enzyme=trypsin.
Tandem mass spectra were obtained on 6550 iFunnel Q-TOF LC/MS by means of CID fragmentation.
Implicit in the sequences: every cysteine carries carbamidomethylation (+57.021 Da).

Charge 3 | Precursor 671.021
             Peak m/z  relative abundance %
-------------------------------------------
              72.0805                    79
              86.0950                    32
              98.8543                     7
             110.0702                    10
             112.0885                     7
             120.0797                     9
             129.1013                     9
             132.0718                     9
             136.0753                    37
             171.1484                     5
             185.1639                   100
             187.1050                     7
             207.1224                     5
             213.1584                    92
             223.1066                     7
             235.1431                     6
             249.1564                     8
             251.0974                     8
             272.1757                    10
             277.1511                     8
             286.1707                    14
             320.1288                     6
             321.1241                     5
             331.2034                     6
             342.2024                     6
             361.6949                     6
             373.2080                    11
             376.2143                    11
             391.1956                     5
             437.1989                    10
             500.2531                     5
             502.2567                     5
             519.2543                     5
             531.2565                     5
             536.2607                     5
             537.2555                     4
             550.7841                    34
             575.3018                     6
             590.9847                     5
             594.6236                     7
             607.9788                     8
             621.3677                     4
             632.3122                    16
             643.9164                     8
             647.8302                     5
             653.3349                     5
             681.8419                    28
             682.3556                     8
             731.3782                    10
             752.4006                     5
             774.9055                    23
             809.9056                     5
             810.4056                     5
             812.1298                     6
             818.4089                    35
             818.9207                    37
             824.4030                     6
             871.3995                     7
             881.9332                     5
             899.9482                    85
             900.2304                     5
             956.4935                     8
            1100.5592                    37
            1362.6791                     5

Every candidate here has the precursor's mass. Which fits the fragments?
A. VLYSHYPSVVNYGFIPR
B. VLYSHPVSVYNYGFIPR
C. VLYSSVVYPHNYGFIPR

Answer: C
Series b and y, matched ions: 7 for A, 7 for B and 14 for C.

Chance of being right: 99%
Interpreted peaks: a2 185.16, b2 213.16, y15++ 899.95, imm. V 72.08, y9 1100.56, imm. Y 136.08, y14++ 818.41, y9++ 550.78, imm. L/I 86.10, y11++ 681.84, y13++ 774.91, y10++ 632.31, b3 376.21, int SSVV 373.21, imm. H 110.07, y2 272.18, int YSSV 437.20, y12++ 731.38, imm. F 120.08, y16++ 956.49, int LY 277.15, int LY-CO 249.16, int SV 187.11, y8++ 502.26, y14-NH3++ 13C 810.41, y11 1362.68, y6 752.40, y14-NH3++ 809.91